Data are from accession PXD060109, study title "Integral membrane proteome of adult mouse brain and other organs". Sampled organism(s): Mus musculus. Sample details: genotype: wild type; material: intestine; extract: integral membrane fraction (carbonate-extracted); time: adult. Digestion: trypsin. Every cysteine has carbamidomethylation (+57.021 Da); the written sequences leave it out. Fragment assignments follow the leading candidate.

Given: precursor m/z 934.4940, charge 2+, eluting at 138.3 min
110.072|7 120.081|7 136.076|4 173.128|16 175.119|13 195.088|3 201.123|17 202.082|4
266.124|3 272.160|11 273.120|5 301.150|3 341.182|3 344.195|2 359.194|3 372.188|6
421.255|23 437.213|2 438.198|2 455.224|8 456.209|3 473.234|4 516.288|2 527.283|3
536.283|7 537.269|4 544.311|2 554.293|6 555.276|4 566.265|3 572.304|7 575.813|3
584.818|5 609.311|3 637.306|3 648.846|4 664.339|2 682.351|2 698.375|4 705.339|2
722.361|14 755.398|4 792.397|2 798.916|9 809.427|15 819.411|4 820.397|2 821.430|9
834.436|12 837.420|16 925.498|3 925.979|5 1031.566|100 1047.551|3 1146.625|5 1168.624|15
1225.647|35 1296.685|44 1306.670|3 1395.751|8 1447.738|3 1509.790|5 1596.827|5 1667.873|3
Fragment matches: y1 = 175.119, y3 = 421.255, y4 = 536.283, y5 = 722.361, y6 = 821.430, y8 = 1031.566, y8++ = 516.288, y9 = 1168.624, y9++ = 584.818, y10 = 1225.647, y11 = 1296.685, y11++ = 648.846, y12 = 1395.751, y12++ = 698.375, y13 = 1509.790, y13++ = 755.398, y14 = 1596.827, y14++ = 798.916, y15 = 1667.873, y15++ = 834.436, b2 = 201.123, b3 = 272.160, b4 = 359.194, b5 = 473.234, b6 = 572.304, b9 = 837.420, b11 = 1047.551, b12 = 1146.625, b14 = 1447.738, y5-NH3 = 705.339, y9-H2O++ = 575.813, b4-H2O = 341.182, b5-H2O = 455.224, b5-NH3 = 456.209, b6-H2O = 554.293, b6-NH3 = 555.276, b8-H2O = 682.351, b9-H2O = 819.411, b9-NH3 = 820.397, a2 = 173.128, a6 = 544.311, a9 = 809.427, parent-NH3++ = 925.979, int(GH) = 195.088, int(SN) = 202.082, int(AGH) = 266.124, int(ASN) = 273.120, int(SNV) = 301.150, int(ASNV) = 372.188, imm(H) = 110.072, imm(F) = 120.081
Matches:
- SIASNVAGHPLVWDFVR	very high
PTMs: none | Molecular formula: C86H130N24O23 | Calculated monoisotopic mass: 1866.9741 Da | Cleavages seen: 13 of 16 | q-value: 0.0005 | Protein: Aminopeptidase N (Anpep, P97449)